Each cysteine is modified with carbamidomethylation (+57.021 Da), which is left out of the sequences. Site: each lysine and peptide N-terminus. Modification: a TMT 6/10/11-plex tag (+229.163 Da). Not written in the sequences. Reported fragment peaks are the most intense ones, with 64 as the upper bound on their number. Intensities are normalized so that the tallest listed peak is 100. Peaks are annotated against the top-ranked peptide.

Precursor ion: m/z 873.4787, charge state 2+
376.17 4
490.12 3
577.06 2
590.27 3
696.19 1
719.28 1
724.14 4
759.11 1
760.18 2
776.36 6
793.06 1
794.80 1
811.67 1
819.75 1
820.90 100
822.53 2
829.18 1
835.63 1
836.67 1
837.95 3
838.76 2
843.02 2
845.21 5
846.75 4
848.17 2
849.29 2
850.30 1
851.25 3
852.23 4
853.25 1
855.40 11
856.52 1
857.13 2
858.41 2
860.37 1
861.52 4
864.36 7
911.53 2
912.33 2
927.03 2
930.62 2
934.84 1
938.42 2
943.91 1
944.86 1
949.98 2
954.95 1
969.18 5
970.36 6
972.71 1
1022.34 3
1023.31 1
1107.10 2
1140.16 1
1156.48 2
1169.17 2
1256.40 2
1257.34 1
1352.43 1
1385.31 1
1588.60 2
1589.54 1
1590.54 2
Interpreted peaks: [(376.17, "y1+ +K"), (590.27, "y3+ +TL"), (776.36, "y5+ +GE"), (1022.34, "y7+ +FV"), (490.12, "b2+ +ME"), (724.14, "b4+ +SF"), (970.36, "b6+ +FV"), (1156.48, "b8+ +GE"), (858.41, "y6-NH3+"), (864.36, "p-H2O++"), (1023.31, "y7+ M+1")]
Ranking:
* MESFFVGETLK 0.99
Elemental formula: C75[13C]8H130N14[15N]2O22S
Theoretical neutral mass: 1744.9475 Da
Backbone bonds with an ion: 5 of 10
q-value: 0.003
Protein: Endoplasmic reticulum mannosyl-oligosaccharide 1,2-alpha-mannosidase (Man1b1, A2AJ15)
Stretches of unproven order: M1-E2, S3-F4, F5-V6, G7-E8, T9-L10

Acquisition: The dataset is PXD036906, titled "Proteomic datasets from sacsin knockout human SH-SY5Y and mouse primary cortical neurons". This sample is of Mus musculus origin. Proteolytic enzyme: trypsin. The data were collected using CID fragmentation. Fragment tolerance: 0.5 m/z.